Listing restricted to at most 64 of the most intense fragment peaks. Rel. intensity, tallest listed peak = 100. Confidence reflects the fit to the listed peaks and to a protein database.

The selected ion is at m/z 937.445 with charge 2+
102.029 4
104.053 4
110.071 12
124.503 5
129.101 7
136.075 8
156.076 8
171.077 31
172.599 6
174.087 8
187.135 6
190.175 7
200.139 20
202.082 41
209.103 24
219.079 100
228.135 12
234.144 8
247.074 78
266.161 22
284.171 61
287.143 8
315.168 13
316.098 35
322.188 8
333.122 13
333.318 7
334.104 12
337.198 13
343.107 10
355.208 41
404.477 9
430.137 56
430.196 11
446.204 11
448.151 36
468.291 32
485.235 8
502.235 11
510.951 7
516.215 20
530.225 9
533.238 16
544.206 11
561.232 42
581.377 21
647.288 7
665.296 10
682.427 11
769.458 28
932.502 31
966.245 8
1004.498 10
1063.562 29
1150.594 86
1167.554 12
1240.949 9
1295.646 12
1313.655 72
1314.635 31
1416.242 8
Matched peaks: 104.053 -> immonium M | 110.071 -> immonium H | 129.101 -> y1-H2O | 136.075 -> immonium Y | 174.087 -> internal SN-CO | 200.139 -> internal NI-CO | 202.082 -> internal SN | 209.103 -> internal AH | 219.079 -> a2 | 228.135 -> internal NI | 247.074 -> b2 | 266.161 -> y2-H2O | 284.171 -> y2 | 315.168 -> internal SNI | 316.098 -> b3-H2O | 322.188 -> internal LAH | 333.122 -> internal MSN | 334.104 -> b3 | 337.198 -> y3-H2O | 355.208 -> y3 | 430.137 -> b4-H2O | 446.204 -> internal MSNI | 448.151 -> b4 | 468.291 -> y4 | 533.238 -> a5 | 544.206 -> b5-NH3 | 561.232 -> b5 | 581.377 -> y5 | 682.427 -> y6 | 769.458 -> y7 | 1063.562 -> y9 | 1150.594 -> y10 | 1295.646 -> y11-H2O | 1313.655 -> y11
Leading candidate: DMSNIYSMYSTLLAHK [very strong]
Modified residues: none
Chemical formula: C82H128N20O26S2
Explained intensity: 77%
Precursor neutral mass: 1872.875 Da
Residues the ladder does not order: D1-M2, M8-Y9, H15-K16

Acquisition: Digestion of the proteins employed trypsin. MS/MS acquired on Orbitrap Fusion Lumos.